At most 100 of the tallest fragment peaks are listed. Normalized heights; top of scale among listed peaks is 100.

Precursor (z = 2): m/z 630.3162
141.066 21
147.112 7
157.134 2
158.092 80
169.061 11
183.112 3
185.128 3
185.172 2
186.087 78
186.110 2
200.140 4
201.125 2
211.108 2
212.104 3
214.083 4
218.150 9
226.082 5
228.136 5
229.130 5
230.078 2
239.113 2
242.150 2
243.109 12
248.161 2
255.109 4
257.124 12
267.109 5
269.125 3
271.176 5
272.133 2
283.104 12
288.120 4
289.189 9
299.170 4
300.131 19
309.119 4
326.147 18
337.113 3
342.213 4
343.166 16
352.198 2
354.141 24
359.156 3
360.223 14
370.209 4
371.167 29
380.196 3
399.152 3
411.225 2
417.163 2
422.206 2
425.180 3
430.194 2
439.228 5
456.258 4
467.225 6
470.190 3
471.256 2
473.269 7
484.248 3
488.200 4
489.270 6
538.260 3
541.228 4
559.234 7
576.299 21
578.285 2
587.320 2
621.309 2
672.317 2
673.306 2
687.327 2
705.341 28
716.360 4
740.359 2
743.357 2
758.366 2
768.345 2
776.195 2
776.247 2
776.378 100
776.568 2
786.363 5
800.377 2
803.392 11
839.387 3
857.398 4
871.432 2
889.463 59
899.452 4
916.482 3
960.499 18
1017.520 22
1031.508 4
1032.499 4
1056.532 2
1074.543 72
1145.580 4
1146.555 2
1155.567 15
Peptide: NAGGAIAESEAAAK
Assignment confidence: 99%
Next best: nothing close
Formula: C51H86N16O21
Calculated mass: 1258.6153 Da
Matched intensity: 75%
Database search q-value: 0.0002
Protein's organism: Ramazzottius varieornatus
Precursor neutral mass: 1258.618 Da
Residues whose order the peaks leave open: none
Assigned peaks:
147.112 → y1
157.134 → AI-CO internal
158.092 → a2
169.061 → b2-NH3
185.128 → AI internal
186.087 → b2
200.140 → y2-H2O
201.125 → y2-NH3
218.150 → y2
226.082 → b3-NH3
242.150 → GAI internal
243.109 → b3
257.124 → AGGA internal
271.176 → y3-H2O
272.133 → a4
283.104 → b4-NH3
288.120 → AES internal
289.189 → y3
299.170 → GGAI internal
300.131 → b4
342.213 → y4-H2O
354.141 → b5-NH3
359.156 → SEAA internal
360.223 → y4
371.167 → b5
417.163 → AESE internal
456.258 → a6
467.225 → b6-NH3
471.256 → y5-H2O
484.248 → b6
489.270 → y5
538.260 → b7-NH3
576.299 → y6
621.309 → p-H2O²⁺
687.327 → y7-H2O
705.341 → y7
758.366 → y8-H2O
776.378 → y8
889.463 → y9
960.499 → y10
1017.520 → y11
1056.532 → y12-H2O
1074.543 → y12
1145.580 → y13

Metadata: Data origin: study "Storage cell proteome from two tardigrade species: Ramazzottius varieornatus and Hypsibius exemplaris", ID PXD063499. The study covers Ramazzottius varieornatus and Hypsibius exemplaris. The sample: material: storage cells; treatment: starved 48 h. The protease used was trypsin. Mass spectrometer: Orbitrap Exploris 480. Fragmentation method: HCD.